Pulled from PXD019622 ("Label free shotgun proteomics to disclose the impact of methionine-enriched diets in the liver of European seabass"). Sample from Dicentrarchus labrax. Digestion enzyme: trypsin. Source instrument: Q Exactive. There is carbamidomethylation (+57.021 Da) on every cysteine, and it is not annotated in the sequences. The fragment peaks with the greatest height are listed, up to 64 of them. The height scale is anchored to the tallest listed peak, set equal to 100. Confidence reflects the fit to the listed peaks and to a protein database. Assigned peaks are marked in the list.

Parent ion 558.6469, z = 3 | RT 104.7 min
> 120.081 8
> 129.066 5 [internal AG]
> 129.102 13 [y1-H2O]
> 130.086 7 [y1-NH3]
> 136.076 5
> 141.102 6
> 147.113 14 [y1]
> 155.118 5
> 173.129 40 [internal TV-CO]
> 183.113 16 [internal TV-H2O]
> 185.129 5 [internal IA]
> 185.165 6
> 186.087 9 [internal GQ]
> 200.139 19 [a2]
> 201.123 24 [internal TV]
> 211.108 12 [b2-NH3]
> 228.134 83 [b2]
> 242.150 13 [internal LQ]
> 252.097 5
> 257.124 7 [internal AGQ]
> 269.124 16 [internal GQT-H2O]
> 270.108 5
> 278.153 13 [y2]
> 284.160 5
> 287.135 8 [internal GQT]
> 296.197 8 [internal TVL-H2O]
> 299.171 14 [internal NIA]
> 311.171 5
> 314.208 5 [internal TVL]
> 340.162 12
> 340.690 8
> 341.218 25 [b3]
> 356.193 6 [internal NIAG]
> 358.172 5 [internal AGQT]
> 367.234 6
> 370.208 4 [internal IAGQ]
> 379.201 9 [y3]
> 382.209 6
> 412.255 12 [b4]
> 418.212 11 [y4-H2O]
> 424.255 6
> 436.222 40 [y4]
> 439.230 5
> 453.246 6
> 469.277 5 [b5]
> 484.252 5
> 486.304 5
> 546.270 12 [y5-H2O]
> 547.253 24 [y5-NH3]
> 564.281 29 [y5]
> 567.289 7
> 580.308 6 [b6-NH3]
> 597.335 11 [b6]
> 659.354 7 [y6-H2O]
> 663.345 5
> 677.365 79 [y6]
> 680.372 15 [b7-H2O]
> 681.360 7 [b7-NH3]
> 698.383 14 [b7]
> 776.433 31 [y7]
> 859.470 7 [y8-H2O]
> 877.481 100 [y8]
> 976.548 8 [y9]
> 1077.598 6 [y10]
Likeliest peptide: INIAGQTVTVLQGTMK
Confidence in the match: 99%
Elemental formula: C72H128N20O23S; Precursor error: +0.4 ppm; Protein: Phenazine biosynthesis like protein domain containing (LOC127351116, A0A8P4KPN2); Protein's organism: Dicentrarchus labrax; Precursor neutral mass: 1672.919 Da; Order taken from the database: I1-N2